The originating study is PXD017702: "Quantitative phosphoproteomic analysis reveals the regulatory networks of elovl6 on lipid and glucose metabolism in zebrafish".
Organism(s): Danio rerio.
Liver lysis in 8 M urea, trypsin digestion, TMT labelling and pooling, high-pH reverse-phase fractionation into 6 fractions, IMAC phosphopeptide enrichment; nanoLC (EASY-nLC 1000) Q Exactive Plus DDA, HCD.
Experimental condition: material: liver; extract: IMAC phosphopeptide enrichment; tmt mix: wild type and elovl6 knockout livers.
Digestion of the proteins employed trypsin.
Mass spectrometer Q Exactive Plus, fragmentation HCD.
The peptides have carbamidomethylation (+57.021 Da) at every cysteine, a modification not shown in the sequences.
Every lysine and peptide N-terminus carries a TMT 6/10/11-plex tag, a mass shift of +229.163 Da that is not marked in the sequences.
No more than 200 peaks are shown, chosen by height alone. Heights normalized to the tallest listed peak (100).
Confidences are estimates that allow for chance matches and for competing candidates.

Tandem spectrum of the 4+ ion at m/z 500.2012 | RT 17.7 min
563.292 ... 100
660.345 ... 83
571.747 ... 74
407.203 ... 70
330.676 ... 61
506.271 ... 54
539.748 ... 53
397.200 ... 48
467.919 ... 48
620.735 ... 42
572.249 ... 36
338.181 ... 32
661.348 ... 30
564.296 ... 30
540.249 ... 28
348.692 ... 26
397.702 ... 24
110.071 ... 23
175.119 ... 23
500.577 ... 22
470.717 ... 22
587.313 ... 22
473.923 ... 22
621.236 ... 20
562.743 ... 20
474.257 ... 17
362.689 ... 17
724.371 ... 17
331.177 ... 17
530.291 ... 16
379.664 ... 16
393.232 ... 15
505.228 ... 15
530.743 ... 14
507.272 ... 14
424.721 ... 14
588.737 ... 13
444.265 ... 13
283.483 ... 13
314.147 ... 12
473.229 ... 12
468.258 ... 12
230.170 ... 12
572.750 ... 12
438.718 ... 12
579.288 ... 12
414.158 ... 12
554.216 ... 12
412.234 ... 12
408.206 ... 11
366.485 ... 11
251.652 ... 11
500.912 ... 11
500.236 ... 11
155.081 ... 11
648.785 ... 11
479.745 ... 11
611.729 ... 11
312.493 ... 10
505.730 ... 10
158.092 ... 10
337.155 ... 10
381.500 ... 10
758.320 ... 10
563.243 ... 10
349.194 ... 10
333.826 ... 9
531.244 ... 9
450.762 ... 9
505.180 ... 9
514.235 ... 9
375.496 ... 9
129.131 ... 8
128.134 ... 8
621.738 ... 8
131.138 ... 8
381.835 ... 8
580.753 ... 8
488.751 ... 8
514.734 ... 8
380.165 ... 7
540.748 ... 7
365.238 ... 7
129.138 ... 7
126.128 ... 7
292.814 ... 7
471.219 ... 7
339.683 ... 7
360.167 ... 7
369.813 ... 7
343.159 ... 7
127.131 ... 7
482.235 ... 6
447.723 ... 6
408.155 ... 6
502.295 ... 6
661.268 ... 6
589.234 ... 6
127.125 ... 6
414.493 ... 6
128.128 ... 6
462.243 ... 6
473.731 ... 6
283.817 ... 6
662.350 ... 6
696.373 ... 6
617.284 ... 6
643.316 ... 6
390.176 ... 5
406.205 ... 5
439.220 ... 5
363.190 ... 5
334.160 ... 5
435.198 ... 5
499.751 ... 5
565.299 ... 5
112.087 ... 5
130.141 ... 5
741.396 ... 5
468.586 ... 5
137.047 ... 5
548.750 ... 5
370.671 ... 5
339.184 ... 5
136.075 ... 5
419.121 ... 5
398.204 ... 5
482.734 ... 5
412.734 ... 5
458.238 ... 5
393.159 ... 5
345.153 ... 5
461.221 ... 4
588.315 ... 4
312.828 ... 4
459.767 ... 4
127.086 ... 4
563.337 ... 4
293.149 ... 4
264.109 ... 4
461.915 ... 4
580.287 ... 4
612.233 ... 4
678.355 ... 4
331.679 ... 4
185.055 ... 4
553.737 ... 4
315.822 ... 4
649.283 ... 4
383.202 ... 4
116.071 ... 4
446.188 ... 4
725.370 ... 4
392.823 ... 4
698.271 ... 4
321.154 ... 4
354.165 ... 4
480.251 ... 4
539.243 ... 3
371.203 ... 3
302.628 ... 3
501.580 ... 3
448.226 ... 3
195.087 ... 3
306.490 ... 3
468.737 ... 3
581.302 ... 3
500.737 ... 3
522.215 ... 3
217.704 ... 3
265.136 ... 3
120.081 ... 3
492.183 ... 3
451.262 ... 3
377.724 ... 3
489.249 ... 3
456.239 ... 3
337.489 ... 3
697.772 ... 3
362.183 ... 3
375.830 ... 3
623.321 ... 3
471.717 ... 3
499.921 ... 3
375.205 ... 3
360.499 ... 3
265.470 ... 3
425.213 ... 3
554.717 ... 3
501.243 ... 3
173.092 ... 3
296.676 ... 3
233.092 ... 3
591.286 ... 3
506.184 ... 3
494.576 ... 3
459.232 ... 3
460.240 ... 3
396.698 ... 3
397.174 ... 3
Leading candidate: YHGHS(ph)M(ox)SDPGVS(ph)YR
Conf.: 95%
Modified residues: phosphorylation on S5, oxidation on M6 and phosphorylation on S12
Elemental formula: C76[13C]4H119N22[15N]O31P2S
Matched intensity: 59%
Bonds covered: 11 of 13
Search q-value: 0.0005
Precursor neutral mass: 1996.776 Da
Peaks accounted for: 175.119 = y1; 338.181 = y2; 505.180 = y3; 302.628 = y4++; 661.268 = y5; 758.320 = y6; 379.664 = y6++; 554.216 = y9++; 393.232 = b1; 530.291 = b2; 587.313 = b3; 724.371 = b4; 362.689 = b4++; 446.188 = b5++; 620.735 = b8++; 414.158 = b8+++; 697.772 = b10++; 158.092 = y1-NH3; 321.154 = y2-NH3; 407.203 = y3-H3PO4; 506.271 = y4-H3PO4; 563.292 = y5-H3PO4; 660.345 = y6-H3PO4; 330.676 = y6-H3PO4++; 505.228 = y9-H3PO4++; 522.215 = y9-CH4SO++; 397.200 = b5-H3PO4++; 470.717 = b6-H3PO4++; 514.235 = b7-H3PO4++; 571.747 = b8-H3PO4++; 611.729 = b8-H2O++; 648.785 = b10-H3PO4++; 365.238 = a1; 502.295 = a2; 696.373 = a4; 127.086 = internal-PG-CO; 155.081 = internal-PG; 195.087 = internal-HG; 110.071 = imm. H; 112.087 = imm. R-NH3; 136.075 = imm. Y; 230.170 = cleaved tag; 126.128 = reporter; 127.125 = reporter; 127.131 = reporter; 128.128 = reporter; 128.134 = reporter; 129.131 = reporter; 129.138 = reporter; 130.141 = reporter; 131.138 = reporter; 331.177 = y6-H3PO4++ isotope; 331.679 = y6-H3PO4++ 2nd isotope; 339.184 = y2 isotope; 363.190 = b4++ isotope; 380.165 = y6++ isotope; 397.702 = b5-H3PO4++ isotope; 398.204 = b5-H3PO4++ 2nd isotope; 408.206 = y3-H3PO4 isotope; 414.493 = b8+++ isotope; 471.219 = b6-H3PO4++ isotope; 471.717 = b6-H3PO4++ 2nd isotope; 505.730 = y9-H3PO4++ isotope; 506.184 = y3 isotope; 507.272 = y4-H3PO4 isotope; 514.734 = b7-H3PO4++ isotope; 554.717 = y9++ isotope; 564.296 = y5-H3PO4 isotope; 565.299 = y5-H3PO4 2nd isotope; 572.249 = b8-H3PO4++ isotope; 572.750 = b8-H3PO4++ 2nd isotope; 588.315 = b3 isotope; 612.233 = b8-H2O++ isotope; 621.236 = b8++ isotope; 621.738 = b8++ 2nd isotope; 649.283 = b10-H3PO4++ isotope; 661.348 = y6-H3PO4 isotope; 662.350 = y6-H3PO4 2nd isotope; 698.271 = b10++ isotope; 725.370 = b4 isotope